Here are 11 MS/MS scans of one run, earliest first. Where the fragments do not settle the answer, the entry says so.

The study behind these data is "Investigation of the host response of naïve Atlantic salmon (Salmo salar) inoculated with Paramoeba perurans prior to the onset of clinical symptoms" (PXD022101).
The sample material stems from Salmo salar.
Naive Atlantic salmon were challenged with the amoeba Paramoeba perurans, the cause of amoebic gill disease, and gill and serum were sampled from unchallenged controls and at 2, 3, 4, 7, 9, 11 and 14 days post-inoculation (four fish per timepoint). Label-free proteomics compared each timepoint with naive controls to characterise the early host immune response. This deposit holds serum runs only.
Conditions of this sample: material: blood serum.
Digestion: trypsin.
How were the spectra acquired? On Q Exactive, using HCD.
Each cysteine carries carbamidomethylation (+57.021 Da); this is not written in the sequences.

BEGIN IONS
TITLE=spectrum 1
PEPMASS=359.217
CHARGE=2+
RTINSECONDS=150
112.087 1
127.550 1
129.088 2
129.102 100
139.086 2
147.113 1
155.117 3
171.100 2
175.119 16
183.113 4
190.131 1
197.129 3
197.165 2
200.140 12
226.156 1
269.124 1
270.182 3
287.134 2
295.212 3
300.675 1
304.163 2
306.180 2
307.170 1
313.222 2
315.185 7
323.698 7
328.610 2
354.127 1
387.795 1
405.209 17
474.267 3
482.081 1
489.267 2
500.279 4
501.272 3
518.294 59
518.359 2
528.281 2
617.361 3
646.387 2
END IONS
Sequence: not identified

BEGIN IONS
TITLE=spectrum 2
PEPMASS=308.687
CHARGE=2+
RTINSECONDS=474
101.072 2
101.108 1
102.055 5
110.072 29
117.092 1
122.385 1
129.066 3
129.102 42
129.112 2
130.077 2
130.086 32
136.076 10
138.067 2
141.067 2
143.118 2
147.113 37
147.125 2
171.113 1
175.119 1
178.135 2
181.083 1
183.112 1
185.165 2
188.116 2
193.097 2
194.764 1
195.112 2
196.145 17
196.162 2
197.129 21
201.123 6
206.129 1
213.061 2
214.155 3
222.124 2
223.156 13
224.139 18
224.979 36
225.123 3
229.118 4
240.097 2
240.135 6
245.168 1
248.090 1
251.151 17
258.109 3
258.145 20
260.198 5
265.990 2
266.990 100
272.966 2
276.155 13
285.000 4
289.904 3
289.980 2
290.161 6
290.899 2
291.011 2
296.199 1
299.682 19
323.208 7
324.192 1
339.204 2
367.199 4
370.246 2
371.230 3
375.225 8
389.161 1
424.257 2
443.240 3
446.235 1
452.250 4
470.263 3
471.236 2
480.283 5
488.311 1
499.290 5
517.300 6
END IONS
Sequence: no reliable match

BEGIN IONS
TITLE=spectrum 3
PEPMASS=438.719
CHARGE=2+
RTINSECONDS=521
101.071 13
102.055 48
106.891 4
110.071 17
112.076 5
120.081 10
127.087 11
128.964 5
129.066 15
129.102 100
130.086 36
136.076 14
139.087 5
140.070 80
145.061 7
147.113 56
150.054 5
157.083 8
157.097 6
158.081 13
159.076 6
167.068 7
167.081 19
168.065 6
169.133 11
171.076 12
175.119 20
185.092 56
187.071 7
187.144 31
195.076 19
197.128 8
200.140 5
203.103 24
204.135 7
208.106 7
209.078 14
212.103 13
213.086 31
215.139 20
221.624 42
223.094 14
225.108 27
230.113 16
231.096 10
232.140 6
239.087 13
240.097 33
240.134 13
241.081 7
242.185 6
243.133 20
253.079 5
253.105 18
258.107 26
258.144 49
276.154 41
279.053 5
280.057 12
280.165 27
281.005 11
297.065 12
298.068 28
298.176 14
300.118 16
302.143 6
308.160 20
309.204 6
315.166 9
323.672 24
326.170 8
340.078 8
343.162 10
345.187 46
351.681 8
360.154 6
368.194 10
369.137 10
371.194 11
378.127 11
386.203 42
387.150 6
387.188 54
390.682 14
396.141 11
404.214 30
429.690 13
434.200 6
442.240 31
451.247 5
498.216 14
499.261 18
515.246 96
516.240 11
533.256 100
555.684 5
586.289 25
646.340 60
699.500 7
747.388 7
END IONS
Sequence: ETIEQEK, probability 45%; alternatively ETLEQEK, probability 45%
Fragment assignments (best match):
| m/z | ion |
|---|---|
| 101.071 | Q immonium |
| 102.055 | a1+ |
| 129.102 | y1-H2O+ |
| 130.086 | y1-NH3+ |
| 147.113 | y1+ |
| 203.103 | a2+ |
| 213.086 | b2-H2O+ |
| 231.096 | b2+ |
| 258.144 | y2-H2O+ |
| 276.154 | y2+ |
| 323.672 | y5++ |
| 326.170 | b3-H2O+ |
| 369.137 | int EQE-H2O |
| 371.194 | int IEQ |
| 386.203 | y3-H2O+ |
| 387.150 | int EQE |
| 387.188 | y3-NH3+ |
| 404.214 | y3+ |
| 515.246 | y4-H2O+ |
| 533.256 | y4+ |
| 646.340 | y5+ |
| 747.388 | y6+ |

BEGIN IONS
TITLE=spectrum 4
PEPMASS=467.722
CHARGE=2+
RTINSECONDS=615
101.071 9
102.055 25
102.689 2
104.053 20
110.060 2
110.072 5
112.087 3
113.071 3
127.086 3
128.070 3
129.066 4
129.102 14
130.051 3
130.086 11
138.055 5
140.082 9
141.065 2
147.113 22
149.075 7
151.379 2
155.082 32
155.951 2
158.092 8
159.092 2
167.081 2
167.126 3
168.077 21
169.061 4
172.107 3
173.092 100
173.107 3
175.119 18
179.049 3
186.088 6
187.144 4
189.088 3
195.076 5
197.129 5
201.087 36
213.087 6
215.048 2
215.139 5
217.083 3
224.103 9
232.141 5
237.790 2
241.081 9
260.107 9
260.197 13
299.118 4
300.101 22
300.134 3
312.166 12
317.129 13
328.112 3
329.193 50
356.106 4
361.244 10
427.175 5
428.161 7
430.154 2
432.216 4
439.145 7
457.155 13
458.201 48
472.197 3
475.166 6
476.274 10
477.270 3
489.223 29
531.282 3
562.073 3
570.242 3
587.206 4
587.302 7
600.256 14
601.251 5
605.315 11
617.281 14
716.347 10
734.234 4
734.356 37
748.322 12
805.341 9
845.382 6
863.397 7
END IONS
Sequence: AEEEDTIK, probability 99%
Formula: C38H63N9O18; Bonds covered: 7 of 7; Order not fixed by the main ion series: none
Fragment assignments:
| m/z | ion |
|---|---|
| 102.055 | E immonium |
| 129.102 | y1-H2O+ |
| 130.086 | y1-NH3+ |
| 147.113 | y1+ |
| 173.092 | a2+ |
| 201.087 | b2+ |
| 260.197 | y2+ |
| 361.244 | y3+ |
| 475.166 | int EEDT |
| 476.274 | y4+ |
| 587.302 | y5-H2O+ |
| 605.315 | y5+ |
| 716.347 | y6-H2O+ |
| 734.356 | y6+ |
| 845.382 | y7-H2O+ |
| 863.397 | y7+ |

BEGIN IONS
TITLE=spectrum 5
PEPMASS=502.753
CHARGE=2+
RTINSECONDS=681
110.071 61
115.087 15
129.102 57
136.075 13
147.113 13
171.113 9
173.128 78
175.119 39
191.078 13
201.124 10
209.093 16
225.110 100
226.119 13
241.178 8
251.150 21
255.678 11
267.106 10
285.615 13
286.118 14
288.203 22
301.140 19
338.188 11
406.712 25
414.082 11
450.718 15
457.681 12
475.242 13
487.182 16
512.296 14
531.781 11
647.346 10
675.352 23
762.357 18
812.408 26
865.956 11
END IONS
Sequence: unassigned

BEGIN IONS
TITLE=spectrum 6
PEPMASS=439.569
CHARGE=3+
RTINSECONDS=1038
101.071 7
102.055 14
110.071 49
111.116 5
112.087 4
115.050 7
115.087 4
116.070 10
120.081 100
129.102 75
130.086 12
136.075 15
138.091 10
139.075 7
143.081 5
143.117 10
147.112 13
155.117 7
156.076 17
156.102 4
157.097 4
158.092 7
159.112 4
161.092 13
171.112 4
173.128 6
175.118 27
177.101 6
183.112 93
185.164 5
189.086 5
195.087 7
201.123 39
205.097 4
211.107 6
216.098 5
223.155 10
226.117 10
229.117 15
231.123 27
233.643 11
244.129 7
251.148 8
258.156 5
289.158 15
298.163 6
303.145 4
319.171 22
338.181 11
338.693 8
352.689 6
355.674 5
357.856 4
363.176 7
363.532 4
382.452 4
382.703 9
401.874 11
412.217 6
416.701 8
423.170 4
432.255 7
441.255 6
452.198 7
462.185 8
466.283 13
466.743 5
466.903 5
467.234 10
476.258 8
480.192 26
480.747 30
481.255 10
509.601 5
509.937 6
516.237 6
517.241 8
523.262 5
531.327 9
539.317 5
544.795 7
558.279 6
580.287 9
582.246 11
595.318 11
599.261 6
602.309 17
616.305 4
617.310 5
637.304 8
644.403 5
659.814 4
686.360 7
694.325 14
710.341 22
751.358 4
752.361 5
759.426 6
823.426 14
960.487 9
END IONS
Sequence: none found

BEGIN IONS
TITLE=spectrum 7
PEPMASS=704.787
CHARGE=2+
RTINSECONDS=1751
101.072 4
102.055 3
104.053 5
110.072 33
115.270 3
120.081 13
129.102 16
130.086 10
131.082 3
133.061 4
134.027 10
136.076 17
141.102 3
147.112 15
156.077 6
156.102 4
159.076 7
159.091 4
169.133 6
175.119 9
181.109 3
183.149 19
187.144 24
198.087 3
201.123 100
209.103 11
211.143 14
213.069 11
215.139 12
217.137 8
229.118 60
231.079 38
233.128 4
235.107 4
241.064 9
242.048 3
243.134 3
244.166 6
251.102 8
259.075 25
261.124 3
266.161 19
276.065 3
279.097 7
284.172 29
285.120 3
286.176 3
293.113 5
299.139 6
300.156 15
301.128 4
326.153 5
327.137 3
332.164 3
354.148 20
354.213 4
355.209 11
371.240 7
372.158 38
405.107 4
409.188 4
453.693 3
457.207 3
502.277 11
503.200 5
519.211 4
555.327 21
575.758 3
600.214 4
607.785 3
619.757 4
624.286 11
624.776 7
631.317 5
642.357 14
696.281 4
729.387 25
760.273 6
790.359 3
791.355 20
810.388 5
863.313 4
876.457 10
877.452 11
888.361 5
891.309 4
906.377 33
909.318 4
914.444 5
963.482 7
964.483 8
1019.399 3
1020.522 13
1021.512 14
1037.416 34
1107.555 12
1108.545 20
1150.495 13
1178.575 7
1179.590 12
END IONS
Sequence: unidentified
Seems to contain ions of: DIASGSFSSPSPVR (2+), giving y1+ 175.119, b2+ 229.118, b3+ 300.156, y3+ 371.240, y5+ 555.327, y6+ 642.357, y7+ 729.387, y8+ 876.457, y12+ 1178.575

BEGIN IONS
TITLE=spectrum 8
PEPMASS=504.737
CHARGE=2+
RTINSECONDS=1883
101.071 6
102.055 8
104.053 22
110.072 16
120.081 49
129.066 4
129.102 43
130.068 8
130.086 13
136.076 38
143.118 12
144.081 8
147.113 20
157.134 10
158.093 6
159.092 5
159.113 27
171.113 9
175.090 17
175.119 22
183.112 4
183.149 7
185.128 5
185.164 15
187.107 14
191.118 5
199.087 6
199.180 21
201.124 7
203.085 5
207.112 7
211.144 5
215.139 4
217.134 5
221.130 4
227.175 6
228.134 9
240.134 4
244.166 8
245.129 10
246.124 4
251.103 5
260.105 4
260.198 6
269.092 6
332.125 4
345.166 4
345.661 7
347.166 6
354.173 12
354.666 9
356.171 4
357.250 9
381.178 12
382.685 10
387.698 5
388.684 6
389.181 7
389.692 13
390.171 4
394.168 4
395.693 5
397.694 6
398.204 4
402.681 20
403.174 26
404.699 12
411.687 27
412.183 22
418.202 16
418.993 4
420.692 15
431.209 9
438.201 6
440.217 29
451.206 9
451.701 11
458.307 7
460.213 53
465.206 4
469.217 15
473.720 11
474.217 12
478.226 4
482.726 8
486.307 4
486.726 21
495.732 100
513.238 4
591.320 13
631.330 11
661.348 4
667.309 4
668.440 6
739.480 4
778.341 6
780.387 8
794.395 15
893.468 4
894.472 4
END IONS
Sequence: none found

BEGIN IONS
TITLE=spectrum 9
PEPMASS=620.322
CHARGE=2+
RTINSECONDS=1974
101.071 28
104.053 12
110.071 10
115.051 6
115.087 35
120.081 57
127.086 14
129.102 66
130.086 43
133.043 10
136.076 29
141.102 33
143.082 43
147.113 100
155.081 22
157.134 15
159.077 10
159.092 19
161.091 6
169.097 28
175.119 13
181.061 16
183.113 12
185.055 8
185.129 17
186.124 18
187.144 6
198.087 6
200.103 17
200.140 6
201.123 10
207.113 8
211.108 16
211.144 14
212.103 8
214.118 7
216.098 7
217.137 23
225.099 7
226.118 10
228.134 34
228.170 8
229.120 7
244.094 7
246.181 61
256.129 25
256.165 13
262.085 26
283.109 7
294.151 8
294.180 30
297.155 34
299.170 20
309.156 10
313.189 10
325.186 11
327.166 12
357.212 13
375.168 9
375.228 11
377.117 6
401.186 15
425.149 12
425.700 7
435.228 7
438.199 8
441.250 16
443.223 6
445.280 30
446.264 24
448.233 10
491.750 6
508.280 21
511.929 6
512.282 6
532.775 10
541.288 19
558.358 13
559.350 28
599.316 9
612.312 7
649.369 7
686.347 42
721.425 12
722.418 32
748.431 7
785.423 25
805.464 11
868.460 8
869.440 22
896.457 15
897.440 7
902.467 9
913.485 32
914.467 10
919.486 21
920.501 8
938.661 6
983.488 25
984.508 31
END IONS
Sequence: unknown

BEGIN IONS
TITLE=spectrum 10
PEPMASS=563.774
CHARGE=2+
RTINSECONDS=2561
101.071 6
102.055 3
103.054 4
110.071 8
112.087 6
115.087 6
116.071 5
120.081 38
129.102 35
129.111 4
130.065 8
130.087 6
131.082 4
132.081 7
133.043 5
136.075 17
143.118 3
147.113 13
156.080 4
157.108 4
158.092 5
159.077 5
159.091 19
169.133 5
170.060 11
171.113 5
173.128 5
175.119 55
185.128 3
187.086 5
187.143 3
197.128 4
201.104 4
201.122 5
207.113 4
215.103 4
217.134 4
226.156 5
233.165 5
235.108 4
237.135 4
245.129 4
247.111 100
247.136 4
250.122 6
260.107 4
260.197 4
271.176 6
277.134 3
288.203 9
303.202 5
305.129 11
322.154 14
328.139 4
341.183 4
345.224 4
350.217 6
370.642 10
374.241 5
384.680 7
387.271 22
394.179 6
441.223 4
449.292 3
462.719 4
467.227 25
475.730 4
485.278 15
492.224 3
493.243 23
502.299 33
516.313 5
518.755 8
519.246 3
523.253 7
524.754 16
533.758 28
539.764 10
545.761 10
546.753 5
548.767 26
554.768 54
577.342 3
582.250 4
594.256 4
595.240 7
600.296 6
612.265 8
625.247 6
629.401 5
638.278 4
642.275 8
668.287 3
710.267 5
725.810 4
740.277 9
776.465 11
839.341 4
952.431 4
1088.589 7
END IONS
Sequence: no peptide assigned

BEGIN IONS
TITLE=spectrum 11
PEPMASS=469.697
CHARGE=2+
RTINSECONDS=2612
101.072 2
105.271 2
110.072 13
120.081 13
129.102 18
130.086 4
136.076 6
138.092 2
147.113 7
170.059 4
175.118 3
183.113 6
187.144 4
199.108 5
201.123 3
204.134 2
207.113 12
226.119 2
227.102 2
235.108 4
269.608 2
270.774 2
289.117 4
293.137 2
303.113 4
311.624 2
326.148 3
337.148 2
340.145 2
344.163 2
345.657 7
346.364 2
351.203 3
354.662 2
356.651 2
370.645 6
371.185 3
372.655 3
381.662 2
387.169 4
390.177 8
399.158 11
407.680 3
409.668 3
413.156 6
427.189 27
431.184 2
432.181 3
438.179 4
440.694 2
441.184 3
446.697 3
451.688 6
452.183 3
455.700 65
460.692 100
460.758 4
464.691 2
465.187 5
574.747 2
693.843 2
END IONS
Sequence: no reliable match